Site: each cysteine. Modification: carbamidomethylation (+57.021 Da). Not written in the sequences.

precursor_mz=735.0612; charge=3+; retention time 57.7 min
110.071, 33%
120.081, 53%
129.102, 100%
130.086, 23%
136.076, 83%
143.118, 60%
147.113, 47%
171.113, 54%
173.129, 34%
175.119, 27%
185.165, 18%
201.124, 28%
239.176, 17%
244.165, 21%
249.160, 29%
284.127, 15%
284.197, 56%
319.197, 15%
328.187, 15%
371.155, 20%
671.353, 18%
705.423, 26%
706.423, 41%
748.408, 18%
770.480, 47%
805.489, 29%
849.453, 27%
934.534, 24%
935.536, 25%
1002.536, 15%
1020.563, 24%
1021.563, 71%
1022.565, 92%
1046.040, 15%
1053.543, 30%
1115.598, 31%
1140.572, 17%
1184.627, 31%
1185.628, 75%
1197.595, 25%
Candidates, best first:
1) ISDSVLVDMKDTEPLIQTAK [probable, 90%]
Formula: C95H163N23O34S
Monoisotopic mass: 2202.1454 Da
Organism: Oryctolagus cuniculus
Stretches of unproven order: I1-S2, D3-K10, D11-E13, P14-Q17, T18-A19
Ion assignments: 129.102 y1-18; 130.086 y1-17; 147.113 y1; 173.129 a2; 201.124 b2; 319.197 y3; 770.480 y7; 1115.598 y10

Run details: This sample is of Oryctolagus cuniculus origin. Conditions of this sample: material: brain-derived extracellular vesicles. Proteins were proteolysed with trypsin. The measurements were made on Orbitrap Exploris 240.